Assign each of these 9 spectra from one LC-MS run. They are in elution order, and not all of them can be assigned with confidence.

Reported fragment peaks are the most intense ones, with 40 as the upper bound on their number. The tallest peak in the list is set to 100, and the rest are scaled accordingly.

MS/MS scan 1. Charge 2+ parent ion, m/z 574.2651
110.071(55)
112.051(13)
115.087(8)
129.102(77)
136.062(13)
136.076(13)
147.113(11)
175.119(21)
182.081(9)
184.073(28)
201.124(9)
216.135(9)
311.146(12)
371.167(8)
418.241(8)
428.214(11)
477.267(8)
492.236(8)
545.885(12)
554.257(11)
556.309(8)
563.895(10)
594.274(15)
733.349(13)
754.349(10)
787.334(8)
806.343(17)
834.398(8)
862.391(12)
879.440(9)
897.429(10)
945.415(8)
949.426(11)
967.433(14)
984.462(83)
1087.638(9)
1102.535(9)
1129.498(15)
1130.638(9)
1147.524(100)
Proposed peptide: GQRHDRESY
Confidence: 0.90
Annotated peaks: imm H (110.071) | imm Y (136.076) | y1 (182.081) | y4 (554.257) | b5 (594.274) | b6-NH3 (733.349) | y6 (806.343) | b7-NH3 (862.391) | y7-NH3 (945.415) | b8-NH3 (949.426) | p (1147.524)

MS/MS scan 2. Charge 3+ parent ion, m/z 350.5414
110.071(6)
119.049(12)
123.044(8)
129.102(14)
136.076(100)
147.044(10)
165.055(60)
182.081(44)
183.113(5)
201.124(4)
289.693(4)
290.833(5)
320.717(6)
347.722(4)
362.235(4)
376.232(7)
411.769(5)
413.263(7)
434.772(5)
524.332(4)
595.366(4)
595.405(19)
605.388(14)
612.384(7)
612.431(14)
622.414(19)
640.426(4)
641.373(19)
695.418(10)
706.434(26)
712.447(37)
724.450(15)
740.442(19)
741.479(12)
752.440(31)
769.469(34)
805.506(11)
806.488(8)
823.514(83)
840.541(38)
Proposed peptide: KQRKVEVY
Confidence: 0.99
Annotated peaks: imm Y (136.076) | y1 (182.081) | b5^2 (320.717) | b6-H2O^2 (376.232) | b3 (413.263) | b7^2 (434.772) | b4-NH3 (524.332) | a5 (612.431) | b5-H2O (622.414) | b5 (640.426) | a6 (741.479) | b6-NH3 (752.440) | b6 (769.469)

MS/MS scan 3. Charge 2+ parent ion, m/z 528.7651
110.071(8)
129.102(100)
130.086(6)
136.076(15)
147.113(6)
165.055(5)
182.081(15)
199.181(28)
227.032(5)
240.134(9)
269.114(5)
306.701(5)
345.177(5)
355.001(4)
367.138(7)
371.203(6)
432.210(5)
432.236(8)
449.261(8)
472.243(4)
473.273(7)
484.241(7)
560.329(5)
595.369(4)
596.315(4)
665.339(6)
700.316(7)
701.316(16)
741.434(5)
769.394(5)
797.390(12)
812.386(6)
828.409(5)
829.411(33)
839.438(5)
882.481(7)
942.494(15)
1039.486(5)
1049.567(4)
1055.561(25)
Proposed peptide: RAFGKNNSY
Confidence: 0.90
Annotated peaks: imm Y (136.076) | y1 (182.081) | y2 (269.114) | b4 (432.236) | b5 (560.329)

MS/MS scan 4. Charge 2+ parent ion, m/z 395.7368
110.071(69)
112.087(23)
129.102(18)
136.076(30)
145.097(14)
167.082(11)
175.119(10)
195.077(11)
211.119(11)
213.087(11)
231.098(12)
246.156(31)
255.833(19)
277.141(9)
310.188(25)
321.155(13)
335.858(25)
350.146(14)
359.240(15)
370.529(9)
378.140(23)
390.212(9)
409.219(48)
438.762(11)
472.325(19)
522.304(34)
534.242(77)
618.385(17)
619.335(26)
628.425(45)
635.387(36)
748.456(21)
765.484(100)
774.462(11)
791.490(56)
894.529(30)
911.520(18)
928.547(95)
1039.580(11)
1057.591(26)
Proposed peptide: ATGTSILK
Confidence: 0.60
Annotated peaks: y1-H2O (129.102) | a2 (145.097) | y6 (618.385)
Looks chimeric with: EEHRLIARY/3 at m/z 396.22, with y3 (409.219) | y4 (522.304) | y5 (635.387) | y6 (791.490) | y7 (928.547) | y8 (1057.591)

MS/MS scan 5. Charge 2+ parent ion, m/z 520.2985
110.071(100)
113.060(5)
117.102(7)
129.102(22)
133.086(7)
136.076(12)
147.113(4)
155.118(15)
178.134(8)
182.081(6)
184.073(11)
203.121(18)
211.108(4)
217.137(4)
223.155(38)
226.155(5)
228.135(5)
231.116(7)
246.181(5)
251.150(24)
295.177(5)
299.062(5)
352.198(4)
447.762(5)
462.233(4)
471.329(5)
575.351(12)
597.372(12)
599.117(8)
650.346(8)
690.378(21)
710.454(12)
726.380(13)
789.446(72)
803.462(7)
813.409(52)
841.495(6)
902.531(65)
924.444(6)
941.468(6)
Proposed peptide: HLVDRTTVV
Confidence: 0.99
Annotated peaks: imm H (110.071) | a2 (223.155) | b2 (251.150) | y5 (575.351) | y6 (690.378) | y7 (789.446) | y8 (902.531)

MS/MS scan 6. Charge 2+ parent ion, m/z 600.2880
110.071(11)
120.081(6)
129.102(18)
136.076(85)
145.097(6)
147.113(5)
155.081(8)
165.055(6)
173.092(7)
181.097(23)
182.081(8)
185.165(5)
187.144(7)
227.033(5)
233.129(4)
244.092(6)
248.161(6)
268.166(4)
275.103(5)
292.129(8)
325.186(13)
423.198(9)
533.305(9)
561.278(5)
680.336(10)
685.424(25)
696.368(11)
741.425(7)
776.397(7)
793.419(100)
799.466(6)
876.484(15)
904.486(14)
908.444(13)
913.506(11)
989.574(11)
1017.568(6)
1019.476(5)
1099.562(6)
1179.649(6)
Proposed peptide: YQDPYSGRTL
Confidence: 0.90
Annotated peaks: imm Y (136.076) | internal-QD (244.092) | b2-NH3 (275.103) | b2 (292.129) | y5 (533.305) | internal-PYSGR (561.278) | y6 (696.368) | y7-NH3 (776.397) | y7 (793.419) | y8 (908.444) | y9-NH3 (1019.476)

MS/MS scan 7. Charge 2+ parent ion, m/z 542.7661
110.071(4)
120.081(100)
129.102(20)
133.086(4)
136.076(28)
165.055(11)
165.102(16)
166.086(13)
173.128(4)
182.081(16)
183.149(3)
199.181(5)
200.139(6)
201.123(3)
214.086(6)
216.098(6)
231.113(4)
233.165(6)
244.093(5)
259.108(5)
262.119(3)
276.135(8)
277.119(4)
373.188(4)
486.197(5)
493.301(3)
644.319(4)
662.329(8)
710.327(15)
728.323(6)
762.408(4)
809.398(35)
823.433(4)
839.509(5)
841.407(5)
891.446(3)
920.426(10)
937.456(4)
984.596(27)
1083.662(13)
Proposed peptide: FQVARGMEF
Confidence: 0.99
Annotated peaks: imm F (120.081) | y1 (166.086) | b2-NH3 (259.108) | b2 (276.135) | y2-H2O (277.119) | y6 (710.327) | y7 (809.398) | y8-NH3 (920.426) | y8 (937.456)

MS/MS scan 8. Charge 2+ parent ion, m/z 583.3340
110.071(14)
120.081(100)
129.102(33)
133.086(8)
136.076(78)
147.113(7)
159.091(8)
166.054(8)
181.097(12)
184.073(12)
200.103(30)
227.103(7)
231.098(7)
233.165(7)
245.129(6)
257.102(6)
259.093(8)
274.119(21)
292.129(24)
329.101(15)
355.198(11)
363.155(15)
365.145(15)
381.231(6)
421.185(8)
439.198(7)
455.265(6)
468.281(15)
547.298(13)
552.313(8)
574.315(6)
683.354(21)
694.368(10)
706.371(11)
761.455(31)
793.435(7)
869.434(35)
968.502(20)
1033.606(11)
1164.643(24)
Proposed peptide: GSFLPEKLFK
Confidence: 0.90
Annotated peaks: imm F (120.081) | y1-H2O (129.102) | y1 (147.113) | b3-H2O (274.119) | b3 (292.129) | internal-PEK (355.198) | y6^2 (381.231) | internal-LPEK (468.281) | y6 (761.455)
Looks chimeric with: AQVWMITRY/2 at m/z 584.30, with b2 (200.103) | y4 (552.313) | y5 (683.354) | y6 (869.434) | y7 (968.502)

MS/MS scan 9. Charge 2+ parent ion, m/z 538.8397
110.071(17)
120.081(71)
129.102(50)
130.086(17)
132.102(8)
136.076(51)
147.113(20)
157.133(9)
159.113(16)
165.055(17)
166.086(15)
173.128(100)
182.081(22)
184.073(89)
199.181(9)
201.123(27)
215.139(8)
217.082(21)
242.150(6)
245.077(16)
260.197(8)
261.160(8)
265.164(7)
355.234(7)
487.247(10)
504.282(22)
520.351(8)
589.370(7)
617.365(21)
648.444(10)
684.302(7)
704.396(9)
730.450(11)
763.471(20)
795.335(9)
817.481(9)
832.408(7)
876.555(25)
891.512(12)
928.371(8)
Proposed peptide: SLLDKFLIK
Confidence: 0.99
Annotated peaks: imm F (120.081) | y1-H2O (129.102) | y1-NH3 (130.086) | y1 (147.113) | a2 (173.128) | b2 (201.123) | y2 (260.197) | internal-LDKF (504.282) | y4 (520.351) | y5 (648.444) | b6 (704.396) | y6 (763.471) | b7 (817.481) | y7 (876.555)

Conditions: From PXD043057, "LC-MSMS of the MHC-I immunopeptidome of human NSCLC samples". This one is from Homo sapiens. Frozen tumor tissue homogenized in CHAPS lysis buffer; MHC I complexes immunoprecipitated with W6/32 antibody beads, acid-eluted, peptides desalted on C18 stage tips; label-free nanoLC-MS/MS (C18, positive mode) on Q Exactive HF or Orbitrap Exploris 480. The sample: material: lung tumor tissue; clinical group: non-small cell lung carcinoma; extract: MHC class I immunoprecipitation (W6/32), eluted peptides. The peptides were analyzed without enzymatic digestion.